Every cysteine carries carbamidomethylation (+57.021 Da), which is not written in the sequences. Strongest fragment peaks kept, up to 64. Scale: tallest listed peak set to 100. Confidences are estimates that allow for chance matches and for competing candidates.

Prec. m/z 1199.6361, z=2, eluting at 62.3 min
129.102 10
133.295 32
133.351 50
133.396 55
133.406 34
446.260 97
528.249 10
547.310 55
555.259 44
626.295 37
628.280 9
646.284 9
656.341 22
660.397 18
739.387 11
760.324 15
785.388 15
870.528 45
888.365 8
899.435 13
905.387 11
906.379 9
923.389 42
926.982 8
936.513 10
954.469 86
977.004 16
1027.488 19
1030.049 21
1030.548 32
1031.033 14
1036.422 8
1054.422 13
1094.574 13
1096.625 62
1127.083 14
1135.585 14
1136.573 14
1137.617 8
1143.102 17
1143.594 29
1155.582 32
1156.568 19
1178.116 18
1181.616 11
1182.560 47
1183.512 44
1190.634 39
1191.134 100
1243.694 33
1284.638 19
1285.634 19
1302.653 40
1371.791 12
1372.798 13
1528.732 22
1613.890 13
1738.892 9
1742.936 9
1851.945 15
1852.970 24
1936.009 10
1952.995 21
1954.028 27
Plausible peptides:
#1 LPEGMKENQKFPEPIITPTTK: 99%
Chemical formula: C108H176N26O33S | Mass error: -1.6 ppm | Intensity explained: 55% | Cleavages seen: 14 of 20 | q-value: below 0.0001 | Protein: Phosphoribosylaminoimidazole-succinocarboxamide synthase (purC, A0A139LFQ4) | Residues: 140-160 | Order not shown by the fragments: G4-M5, P12-E13, P14-I15, P18-K21
Ions assigned:
| m/z | ion |
|---|---|
| 129.102 | y1-H2O |
| 446.260 | y4 |
| 528.249 | b5 |
| 547.310 | y5 |
| 656.341 | b6 |
| 660.397 | y6 |
| 785.388 | b7 |
| 870.528 | y8 |
| 899.435 | b8 |
| 977.004 | b17²⁺ |
| 1027.488 | b9 |
| 1030.049 | y18²⁺ |
| 1030.548 | y18²⁺ M+1 |
| 1094.574 | y19²⁺ |
| 1096.625 | y10 |
| 1143.102 | y20²⁺ |
| 1143.594 | y20²⁺ M+1 |
| 1155.582 | b10 |
| 1190.634 | prec-H2O²⁺ |
| 1191.134 | prec-NH3²⁺ |
| 1243.694 | y11 |
| 1284.638 | b11-H2O |
| 1285.634 | b11-NH3 |
| 1302.653 | b11 |
| 1371.791 | y12 |
| 1372.798 | y12 M+1 |
| 1528.732 | b13 |
| 1613.890 | y14 |
| 1738.892 | b15 |
| 1742.936 | y15 |
| 1851.945 | b16 |
| 1936.009 | b17-NH3 |
| 1952.995 | b17 |

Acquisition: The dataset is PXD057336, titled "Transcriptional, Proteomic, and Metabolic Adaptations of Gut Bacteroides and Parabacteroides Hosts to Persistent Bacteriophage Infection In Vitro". The peptides come from proteins digested with trypsin. Mass spectrometer: Orbitrap Exploris 480. Fragmentation method: HCD.